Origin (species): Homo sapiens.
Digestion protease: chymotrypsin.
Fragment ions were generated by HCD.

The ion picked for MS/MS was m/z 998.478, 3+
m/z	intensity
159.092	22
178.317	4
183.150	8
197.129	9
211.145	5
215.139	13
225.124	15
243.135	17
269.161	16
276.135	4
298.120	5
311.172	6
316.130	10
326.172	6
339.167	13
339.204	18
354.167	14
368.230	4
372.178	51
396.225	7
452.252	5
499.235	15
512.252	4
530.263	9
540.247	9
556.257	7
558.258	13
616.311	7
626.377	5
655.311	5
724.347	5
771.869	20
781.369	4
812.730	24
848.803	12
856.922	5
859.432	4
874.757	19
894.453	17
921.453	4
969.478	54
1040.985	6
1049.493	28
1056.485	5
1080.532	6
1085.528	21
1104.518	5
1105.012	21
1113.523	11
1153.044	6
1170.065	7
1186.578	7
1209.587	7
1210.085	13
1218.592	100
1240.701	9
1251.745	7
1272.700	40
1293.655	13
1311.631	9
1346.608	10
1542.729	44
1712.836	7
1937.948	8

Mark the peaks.
1218.592 (y22++), 969.478 (y18++), 372.178 (b3), 1542.729 (y13), 1049.493 (y19++), 159.092 (imm(W)), 1105.012 (y20-NH3++), 1085.528 (y9), 771.869 (y13++), 874.757 (y23+++), 339.204 (internal PIQ), 243.135 (b2), 269.161 (y2), 225.124 (b2-H2O), 499.235 (internal PIQC(cam)), 354.167 (b3-H2O), 215.139 (a2), 558.258 (b4), 1210.085 (y22-NH3++), 1113.523 (y20++), 316.130 (internal EW), 1346.608 (y11), 197.129 (internal PV), 530.263 (a4), 1311.631 (y23++), 540.247 (b4-H2O), 1937.948 (y18), 183.150 (internal PI-CO), 616.311 (y5), 396.225 (internal PGAGL), 1186.578 (y10), 1170.065 (y21++), 1712.836 (y15), 1209.587 (y22-H2O++), 1040.985 (y19-NH3++), 655.311 (b5), 1056.485 (b8), 1104.518 (y20-H2O++), 856.922 (y15++), 298.120 (internal EW-H2O), 211.145 (internal PI), 859.432 (y7)

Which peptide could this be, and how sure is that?
1) ELEWPIQC(cam)PGAGLPVC(cam)TPEKDFAEHL, probability 0.99